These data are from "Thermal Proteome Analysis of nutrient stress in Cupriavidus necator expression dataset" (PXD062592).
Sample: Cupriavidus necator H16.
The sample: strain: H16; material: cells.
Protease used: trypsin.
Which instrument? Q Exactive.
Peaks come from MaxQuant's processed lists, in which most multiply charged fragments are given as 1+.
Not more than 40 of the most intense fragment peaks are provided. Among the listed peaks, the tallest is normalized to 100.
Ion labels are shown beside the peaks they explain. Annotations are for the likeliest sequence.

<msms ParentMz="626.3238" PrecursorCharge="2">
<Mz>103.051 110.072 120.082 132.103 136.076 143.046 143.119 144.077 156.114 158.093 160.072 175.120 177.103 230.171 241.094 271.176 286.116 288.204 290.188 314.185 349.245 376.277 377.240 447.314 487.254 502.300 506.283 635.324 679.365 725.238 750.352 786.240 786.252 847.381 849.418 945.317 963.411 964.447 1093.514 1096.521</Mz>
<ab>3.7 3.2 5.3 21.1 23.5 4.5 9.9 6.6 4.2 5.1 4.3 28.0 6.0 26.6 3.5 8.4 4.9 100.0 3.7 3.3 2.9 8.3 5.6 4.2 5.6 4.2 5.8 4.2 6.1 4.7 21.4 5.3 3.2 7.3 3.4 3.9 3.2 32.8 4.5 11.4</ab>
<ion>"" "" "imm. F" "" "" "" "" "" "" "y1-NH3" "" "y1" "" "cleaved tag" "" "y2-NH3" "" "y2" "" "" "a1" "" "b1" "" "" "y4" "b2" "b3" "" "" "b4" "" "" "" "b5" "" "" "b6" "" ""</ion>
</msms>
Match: [TMT6plex]-FEEDVDIR
Certainty: 99%
Other contenders: n/a
Molecular formula: C52[13C]4H87N12[15N]O19
Theoretical neutral mass: 1250.6346 Da
Share of listed intensity explained: 60%
Stretches of unproven order: none